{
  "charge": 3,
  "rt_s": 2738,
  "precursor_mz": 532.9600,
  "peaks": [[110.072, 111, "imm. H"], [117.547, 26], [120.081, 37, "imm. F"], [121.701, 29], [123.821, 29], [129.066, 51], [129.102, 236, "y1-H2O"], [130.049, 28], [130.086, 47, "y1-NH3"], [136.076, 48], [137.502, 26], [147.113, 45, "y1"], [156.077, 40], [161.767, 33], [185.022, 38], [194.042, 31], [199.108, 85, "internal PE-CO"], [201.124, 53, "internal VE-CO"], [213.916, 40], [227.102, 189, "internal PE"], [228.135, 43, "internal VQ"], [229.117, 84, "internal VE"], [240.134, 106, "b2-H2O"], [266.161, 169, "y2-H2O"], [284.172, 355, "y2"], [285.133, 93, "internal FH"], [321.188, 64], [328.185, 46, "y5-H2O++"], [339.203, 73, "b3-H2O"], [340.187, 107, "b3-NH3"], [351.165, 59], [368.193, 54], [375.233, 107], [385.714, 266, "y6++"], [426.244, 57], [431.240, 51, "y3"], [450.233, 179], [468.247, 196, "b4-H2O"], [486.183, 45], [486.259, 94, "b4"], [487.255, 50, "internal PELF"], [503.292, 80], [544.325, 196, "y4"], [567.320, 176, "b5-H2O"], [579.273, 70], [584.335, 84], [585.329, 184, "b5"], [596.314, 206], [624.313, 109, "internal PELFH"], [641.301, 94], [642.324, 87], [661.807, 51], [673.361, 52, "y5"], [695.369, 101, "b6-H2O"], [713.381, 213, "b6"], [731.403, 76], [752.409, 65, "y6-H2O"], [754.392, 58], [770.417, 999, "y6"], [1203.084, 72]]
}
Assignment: EKVEVQLPELFHK at M+1
Confidence in the match: strong
Mods: none; Calculated monoisotopic mass: 1594.8719 Da; Matched intensity: 71%; Bond coverage: 9 of 12; From protein: Voltage-gated potassium channel subunit beta-2 (KCNAB2, Q13303); Position in protein: 223-235; Precursor neutral mass: 1595.858 Da (M+1 peak); Order not fixed by the main ion series: E1-E4

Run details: Species of origin: Homo sapiens. The sample was digested using trypsin. Ion dissociation was performed by HCD.